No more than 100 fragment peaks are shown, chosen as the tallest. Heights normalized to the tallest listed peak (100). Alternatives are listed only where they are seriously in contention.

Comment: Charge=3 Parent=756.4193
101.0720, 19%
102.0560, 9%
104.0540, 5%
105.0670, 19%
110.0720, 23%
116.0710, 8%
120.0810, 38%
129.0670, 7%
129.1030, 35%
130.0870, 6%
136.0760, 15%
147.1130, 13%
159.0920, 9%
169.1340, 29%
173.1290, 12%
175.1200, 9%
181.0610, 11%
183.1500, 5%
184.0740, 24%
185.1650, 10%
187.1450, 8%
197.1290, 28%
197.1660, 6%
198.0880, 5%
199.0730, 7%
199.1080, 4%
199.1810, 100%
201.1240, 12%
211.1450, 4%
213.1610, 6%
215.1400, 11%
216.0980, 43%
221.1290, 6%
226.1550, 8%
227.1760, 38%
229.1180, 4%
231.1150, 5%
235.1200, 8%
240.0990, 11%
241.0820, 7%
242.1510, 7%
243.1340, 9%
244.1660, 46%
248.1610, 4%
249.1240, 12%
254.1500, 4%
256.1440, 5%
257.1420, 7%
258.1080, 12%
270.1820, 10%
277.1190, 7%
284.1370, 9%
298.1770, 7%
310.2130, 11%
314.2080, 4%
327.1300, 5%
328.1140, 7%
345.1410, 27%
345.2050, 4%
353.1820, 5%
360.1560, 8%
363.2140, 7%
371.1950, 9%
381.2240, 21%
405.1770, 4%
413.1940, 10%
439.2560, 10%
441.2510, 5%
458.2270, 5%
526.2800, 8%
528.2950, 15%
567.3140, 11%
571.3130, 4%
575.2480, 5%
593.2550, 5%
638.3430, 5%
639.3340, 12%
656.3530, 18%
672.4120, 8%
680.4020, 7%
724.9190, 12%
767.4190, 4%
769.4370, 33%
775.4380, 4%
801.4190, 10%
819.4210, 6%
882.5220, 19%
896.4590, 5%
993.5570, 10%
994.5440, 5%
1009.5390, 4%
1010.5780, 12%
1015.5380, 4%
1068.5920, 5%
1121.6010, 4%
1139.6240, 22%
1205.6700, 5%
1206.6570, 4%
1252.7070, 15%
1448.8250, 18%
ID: LLSQEFTPVIEQLLQFHPK
Estimated confidence: very high
Share of listed intensity explained: 76%
Backbone bonds with an ion: 15 of 18
Protein match: ATP-dependent RNA helicase dhh1 (drh-10, Q7S5D9)
Measured neutral mass: 2266.236 Da
Residues the ladder does not order: Q4-E5, P8-V9
Marked peaks:
199.18	a2
244.17	y2
216.10	int. SQ
120.08	imm. F
227.18	b2
129.10	y1-18
769.44	y6
169.13	int. PV-28
197.13	int. PV
345.14	int. SQE
110.07	imm. H
1139.62	y9
381.22	y3
101.07	imm. Q
882.52	y7
656.35	y5
1448.83	y12
528.30	y4
1252.71	y10
147.11	y1
249.12	int. FT
258.11	int. QE
1010.58	y8
724.92	y12(2+)
173.13	int. LS-28
201.12	int. LS
310.21	int. PVI
240.10	int. QE-18
567.31	int. PVIEQ
215.14	int. IE-28
185.17	int. VI-28
801.42	b7-18
439.26	int. PVIE
413.19	int. QFH
993.56	y8-17
102.06	imm. E
371.20	int. IEQ
243.13	int. IE
526.28	int. LQFH
226.16	y2-18
235.12	int. HP
298.18	int. TPV
680.40	int. PVIEQL
363.21	y3-18
277.12	int. EF
242.15	int. QL
213.16	int. VI
130.09	y1-17
819.42	b7
221.13	int. FT-28
231.12	int. FT-18
327.13	int. SQE-18
198.09	int. SQ-18
353.18	int. IEQ-18
458.23	int. LSQE
405.18	int. QEF
314.21	b3
199.11	int. TP
775.44	y13(2+)
571.31	b5

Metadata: The sample under study is from Neurospora crassa. Sample details: strain: FGSC 2489; genotype: wild type; medium: Vogel's salts, pre-grown on 2% sucrose; treatment: cellobiose; dose: 0.5%; time: 2 minute. Enzyme: trypsin. MS/MS acquired on Q Exactive.